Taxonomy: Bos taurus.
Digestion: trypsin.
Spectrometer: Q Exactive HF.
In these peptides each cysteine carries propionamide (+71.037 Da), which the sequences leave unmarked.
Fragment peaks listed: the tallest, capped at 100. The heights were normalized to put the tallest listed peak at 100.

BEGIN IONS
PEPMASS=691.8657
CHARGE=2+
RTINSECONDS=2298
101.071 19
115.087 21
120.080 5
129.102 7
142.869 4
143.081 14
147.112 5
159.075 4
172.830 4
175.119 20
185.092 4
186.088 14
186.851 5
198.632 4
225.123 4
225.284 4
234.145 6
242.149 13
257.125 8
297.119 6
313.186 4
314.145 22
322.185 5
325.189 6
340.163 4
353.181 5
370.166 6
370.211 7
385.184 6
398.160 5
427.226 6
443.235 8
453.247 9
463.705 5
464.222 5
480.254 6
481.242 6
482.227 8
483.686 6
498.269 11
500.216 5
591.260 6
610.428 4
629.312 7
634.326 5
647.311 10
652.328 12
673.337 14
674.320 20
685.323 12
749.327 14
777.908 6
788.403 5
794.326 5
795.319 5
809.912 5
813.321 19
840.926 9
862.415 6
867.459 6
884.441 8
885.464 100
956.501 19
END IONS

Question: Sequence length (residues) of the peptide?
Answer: It contains 14 residues.

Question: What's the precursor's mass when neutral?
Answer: With 1.00728 as the proton mass, (m/z − 1.00728) × 2 = 1381.717 Da.

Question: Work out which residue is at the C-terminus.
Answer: K, that is, lysine.

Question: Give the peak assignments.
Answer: imm(Q) (101.071); y1-H2O (129.102); y1 (147.112); b2 (186.088); y2 (234.145); b3-NH3 (297.119); int QLA (313.186); b3 (314.145); b4 (427.226); y9^2+ (443.235); b5-H2O (480.254); b5-NH3 (481.242); b5 (498.269); y8 (788.403); y9-H2O (867.459); y9 (885.464); y10 (956.501)

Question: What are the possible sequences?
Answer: GQQLAPPTADAVSK
Confidence: 99%

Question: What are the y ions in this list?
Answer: y1, y2, y8, y9 and y10.